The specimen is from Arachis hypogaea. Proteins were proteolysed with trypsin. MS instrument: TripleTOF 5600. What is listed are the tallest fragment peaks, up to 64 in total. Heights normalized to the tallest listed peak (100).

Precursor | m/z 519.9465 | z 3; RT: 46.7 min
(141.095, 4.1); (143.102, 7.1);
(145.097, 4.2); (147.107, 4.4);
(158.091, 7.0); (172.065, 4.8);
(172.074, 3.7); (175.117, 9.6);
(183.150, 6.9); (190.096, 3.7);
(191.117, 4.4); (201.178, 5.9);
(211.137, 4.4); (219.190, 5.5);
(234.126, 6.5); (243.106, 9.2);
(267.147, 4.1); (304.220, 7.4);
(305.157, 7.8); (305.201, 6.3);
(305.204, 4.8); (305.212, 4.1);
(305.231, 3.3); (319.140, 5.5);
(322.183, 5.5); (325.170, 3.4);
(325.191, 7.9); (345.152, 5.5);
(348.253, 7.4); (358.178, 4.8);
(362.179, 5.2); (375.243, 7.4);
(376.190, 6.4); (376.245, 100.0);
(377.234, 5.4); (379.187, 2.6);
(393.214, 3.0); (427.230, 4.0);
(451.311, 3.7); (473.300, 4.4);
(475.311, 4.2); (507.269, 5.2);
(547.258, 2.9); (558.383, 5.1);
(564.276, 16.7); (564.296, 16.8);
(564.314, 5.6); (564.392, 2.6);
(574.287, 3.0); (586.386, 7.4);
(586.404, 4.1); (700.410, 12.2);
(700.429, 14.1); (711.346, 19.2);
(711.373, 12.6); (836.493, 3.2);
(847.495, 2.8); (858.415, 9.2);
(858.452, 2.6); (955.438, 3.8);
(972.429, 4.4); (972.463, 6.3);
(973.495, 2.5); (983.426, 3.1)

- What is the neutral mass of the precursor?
  1556.818 Da. Working: subtract the proton mass 1.00728 from the m/z, then multiply by 3.

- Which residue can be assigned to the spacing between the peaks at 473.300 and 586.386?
  The residue mass of leucine or isoleucine (L/I) is 113.084, which matches the gap of 113.086.

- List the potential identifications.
  (itraq8)-APLNFFGNAFR, 0.99

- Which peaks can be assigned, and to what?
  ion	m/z
y1-NH3+	158.091
internal GN	172.074
y1+	175.117
internal GNA	243.106
y2-NH3+	305.157
cleaved tag	305.212
internal FGN	319.140
y2+	322.183
a1+	348.253
y3-NH3+	376.190
b1+	376.245
y3+	393.214
b2+	473.300
y4+	507.269
y5-NH3+	547.258
a3+	558.383
y5+	564.296
b3+	586.386
b4+	700.429
y6+	711.346
b5+	847.495
y7+	858.415
y8-NH3+	955.438
y8+	972.463